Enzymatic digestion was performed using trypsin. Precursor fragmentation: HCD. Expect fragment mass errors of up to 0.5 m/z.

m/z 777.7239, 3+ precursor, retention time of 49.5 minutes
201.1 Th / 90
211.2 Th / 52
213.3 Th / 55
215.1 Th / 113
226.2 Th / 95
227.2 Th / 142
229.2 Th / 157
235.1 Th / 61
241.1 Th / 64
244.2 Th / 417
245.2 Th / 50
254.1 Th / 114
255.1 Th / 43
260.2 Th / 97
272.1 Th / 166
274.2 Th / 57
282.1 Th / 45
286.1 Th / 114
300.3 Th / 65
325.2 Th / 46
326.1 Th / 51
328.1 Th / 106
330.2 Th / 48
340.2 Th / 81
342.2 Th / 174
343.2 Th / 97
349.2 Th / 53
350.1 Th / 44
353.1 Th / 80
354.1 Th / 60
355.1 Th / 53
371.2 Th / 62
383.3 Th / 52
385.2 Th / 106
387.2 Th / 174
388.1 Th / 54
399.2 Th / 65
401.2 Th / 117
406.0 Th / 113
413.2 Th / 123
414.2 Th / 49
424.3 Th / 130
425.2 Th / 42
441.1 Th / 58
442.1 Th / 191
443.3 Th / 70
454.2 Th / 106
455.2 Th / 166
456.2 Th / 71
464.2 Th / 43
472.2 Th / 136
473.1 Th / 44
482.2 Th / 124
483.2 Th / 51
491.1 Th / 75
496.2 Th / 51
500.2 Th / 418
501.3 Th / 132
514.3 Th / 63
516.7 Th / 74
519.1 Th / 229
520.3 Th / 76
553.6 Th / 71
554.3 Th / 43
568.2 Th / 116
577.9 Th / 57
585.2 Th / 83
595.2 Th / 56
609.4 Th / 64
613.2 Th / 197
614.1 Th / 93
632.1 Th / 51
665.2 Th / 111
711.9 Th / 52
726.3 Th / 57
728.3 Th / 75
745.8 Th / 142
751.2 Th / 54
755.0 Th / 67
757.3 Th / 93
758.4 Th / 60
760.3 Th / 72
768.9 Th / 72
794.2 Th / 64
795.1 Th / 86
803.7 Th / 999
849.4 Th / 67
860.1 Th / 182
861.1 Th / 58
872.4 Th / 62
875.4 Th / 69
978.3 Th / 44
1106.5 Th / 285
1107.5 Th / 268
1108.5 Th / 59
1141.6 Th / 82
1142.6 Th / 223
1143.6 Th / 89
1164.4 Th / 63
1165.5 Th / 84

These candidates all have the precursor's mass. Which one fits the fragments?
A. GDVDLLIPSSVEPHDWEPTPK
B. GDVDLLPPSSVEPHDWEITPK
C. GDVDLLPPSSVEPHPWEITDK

A
Compare the matched b and y ions: 15 for A, 7 for B and 5 for C.

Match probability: 99%
Annotation:
244.2	y2
254.1	b3-H2O
272.1	b3
328.1	y3-NH3
387.2	b4
388.1	b4 isotope
424.3	y4-H2O
442.1	y4
443.3	y4 isotope
472.2	a5
482.2	b5-H2O
483.2	b5-H2O isotope
500.2	b5
501.3	b5 isotope
613.2	b6 or b12²⁺
726.3	b7
755.0	y13²⁺
757.3	y6
803.7	y14²⁺
860.1	y15²⁺
872.4	y7
1106.5	y9